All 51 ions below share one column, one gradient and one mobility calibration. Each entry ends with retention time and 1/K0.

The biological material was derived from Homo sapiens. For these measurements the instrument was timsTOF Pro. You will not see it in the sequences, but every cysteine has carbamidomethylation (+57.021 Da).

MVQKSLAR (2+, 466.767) RT 9.3 min; 1/K0 = 0.825
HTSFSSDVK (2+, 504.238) RT 13.3 min; 1/K0 = 0.837
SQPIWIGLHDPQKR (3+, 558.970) RT 43.3 min; 1/K0 = 0.864
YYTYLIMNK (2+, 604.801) RT 56.1 min; 1/K0 = 0.940
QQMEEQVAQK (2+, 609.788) RT 19.7 min; 1/K0 = 0.919
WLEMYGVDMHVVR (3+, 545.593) RT 70.2 min; 1/K0 = 0.862
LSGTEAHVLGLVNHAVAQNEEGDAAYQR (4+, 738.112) RT 61.0 min; 1/K0 = 1.012
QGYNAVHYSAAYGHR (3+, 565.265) RT 26.3 min; 1/K0 = 0.855
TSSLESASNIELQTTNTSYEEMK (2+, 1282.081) RT 60.5 min; 1/K0 = 1.303
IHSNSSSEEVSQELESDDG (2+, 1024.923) RT 38.8 min; 1/K0 = 1.130
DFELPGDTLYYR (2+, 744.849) RT 75.9 min; 1/K0 = 1.025
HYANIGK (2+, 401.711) RT 2.3 min; 1/K0 = 0.813
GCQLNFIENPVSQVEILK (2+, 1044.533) RT 87.0 min; 1/K0 = 1.201
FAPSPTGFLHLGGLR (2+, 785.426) RT 72.9 min; 1/K0 = 1.067
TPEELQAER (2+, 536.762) RT 23.8 min; 1/K0 = 0.867
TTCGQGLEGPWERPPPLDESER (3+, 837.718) RT 57.8 min; 1/K0 = 0.947
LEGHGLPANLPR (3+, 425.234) RT 38.6 min; 1/K0 = 0.768
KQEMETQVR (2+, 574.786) RT 10.8 min; 1/K0 = 0.872
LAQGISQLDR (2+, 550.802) RT 36.7 min; 1/K0 = 0.880
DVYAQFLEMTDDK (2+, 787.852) RT 80.9 min; 1/K0 = 1.034
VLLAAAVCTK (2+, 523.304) RT 44.1 min; 1/K0 = 0.893
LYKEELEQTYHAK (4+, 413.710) RT 30.6 min; 1/K0 = 0.783
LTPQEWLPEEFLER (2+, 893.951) RT 91.0 min; 1/K0 = 1.114
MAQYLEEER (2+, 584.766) RT 33.4 min; 1/K0 = 0.929
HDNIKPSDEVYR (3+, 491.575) RT 22.5 min; 1/K0 = 0.809
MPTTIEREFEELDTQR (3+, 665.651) RT 55.2 min; 1/K0 = 0.872
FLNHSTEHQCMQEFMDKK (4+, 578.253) RT 36.3 min; 1/K0 = 0.840
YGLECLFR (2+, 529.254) RT 67.7 min; 1/K0 = 0.867
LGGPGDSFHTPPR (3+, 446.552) RT 32.2 min; 1/K0 = 0.764
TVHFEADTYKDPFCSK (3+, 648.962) RT 47.9 min; 1/K0 = 0.910
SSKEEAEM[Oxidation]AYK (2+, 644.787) RT 9.6 min; 1/K0 = 0.912
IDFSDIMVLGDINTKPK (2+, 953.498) RT 87.1 min; 1/K0 = 1.277
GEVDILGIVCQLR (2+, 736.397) RT 92.2 min; 1/K0 = 0.999
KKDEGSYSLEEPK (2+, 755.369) RT 21.3 min; 1/K0 = 0.990
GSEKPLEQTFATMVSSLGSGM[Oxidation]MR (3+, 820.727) RT 88.6 min; 1/K0 = 0.962
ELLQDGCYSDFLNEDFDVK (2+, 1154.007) RT 86.3 min; 1/K0 = 1.247
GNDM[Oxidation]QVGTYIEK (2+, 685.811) RT 33.8 min; 1/K0 = 0.964
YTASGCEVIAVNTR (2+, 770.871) RT 41.9 min; 1/K0 = 1.017
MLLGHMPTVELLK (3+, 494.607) RT 72.6 min; 1/K0 = 0.867
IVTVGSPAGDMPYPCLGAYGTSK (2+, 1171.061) RT 72.4 min; 1/K0 = 1.294
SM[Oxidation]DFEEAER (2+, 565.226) RT 24.9 min; 1/K0 = 0.885
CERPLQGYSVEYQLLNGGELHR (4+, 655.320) RT 63.2 min; 1/K0 = 0.975
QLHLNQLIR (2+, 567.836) RT 44.7 min; 1/K0 = 0.942
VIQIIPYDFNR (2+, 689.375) RT 74.4 min; 1/K0 = 0.972
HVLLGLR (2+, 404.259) RT 34.4 min; 1/K0 = 0.813
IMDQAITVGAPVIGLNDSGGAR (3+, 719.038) RT 75.1 min; 1/K0 = 1.020
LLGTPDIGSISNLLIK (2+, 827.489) RT 96.3 min; 1/K0 = 1.118
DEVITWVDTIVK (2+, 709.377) RT 90.0 min; 1/K0 = 0.980
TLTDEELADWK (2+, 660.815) RT 57.1 min; 1/K0 = 0.962
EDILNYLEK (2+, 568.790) RT 67.8 min; 1/K0 = 0.922
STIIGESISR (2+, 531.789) RT 39.3 min; 1/K0 = 0.865